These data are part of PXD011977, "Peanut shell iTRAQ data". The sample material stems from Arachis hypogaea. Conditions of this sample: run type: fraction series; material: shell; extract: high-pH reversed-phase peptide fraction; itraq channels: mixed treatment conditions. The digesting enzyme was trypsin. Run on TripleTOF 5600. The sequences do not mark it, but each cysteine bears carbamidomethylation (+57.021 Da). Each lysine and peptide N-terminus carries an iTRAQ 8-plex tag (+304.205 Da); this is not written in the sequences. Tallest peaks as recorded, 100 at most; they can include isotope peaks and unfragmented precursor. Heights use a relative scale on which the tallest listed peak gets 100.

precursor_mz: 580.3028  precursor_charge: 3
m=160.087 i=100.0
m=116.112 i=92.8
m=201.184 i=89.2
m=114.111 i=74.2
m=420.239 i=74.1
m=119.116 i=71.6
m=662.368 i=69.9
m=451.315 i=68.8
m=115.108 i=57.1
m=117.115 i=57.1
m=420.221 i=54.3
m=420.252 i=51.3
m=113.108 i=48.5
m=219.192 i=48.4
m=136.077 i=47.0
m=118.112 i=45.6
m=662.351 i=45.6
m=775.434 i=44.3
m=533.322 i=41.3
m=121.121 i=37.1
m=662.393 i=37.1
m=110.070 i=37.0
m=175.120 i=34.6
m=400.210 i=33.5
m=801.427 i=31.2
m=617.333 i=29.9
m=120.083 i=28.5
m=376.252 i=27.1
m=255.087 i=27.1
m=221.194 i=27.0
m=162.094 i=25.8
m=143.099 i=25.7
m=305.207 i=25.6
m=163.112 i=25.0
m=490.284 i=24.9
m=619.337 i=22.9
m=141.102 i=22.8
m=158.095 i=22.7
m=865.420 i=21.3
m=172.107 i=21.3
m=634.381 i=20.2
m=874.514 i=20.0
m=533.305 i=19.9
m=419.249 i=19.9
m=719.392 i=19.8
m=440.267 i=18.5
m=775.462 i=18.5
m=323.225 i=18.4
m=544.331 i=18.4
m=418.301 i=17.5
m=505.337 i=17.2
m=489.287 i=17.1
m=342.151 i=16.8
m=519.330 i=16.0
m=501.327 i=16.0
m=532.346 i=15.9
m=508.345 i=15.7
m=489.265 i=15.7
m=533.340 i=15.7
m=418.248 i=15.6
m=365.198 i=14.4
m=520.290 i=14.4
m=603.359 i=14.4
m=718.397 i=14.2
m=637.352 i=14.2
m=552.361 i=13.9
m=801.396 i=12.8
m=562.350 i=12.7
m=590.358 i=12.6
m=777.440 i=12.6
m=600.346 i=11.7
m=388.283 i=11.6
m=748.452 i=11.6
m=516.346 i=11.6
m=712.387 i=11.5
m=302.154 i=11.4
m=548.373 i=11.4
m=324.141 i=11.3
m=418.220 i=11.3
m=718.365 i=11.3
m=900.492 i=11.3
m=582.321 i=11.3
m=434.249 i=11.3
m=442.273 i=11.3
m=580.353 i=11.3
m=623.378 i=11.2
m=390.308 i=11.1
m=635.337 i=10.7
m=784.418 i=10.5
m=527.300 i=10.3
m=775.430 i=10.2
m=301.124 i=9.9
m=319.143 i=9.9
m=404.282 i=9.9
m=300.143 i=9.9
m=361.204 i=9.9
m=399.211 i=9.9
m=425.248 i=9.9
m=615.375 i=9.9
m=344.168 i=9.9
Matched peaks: [(175.120, "y1 +R"), (418.248, "y4 +GVS"), (489.287, "y5 +A"), (617.333, "y6 +Q"), (718.397, "y7 +T"), (865.420, "y8 +M(ox)"), (420.239, "b1 +D"), (533.322, "b2 +I"), (662.368, "b3 +E"), (775.462, "b4 +L"), (874.514, "b5 +V"), (158.095, "y1-NH3"), (172.107, "y3-H2O²⁺"), (801.427, "y8-CH4SO"), (900.492, "y9-CH4SO"), (505.337, "a2"), (634.381, "a3"), (113.108, "reporter"), (114.111, "reporter"), (115.108, "reporter"), (116.112, "reporter"), (117.115, "reporter"), (118.112, "reporter"), (119.116, "reporter"), (121.121, "reporter")]
Shortlist:
* DIELVM(ox)TQAGVSR: firm
Elemental formula: C66[13C]7H127N20[15N]O25S
Theoretical neutral mass: 1737.9238 Da
Error: -21.4 ppm
Explained intensity: 37%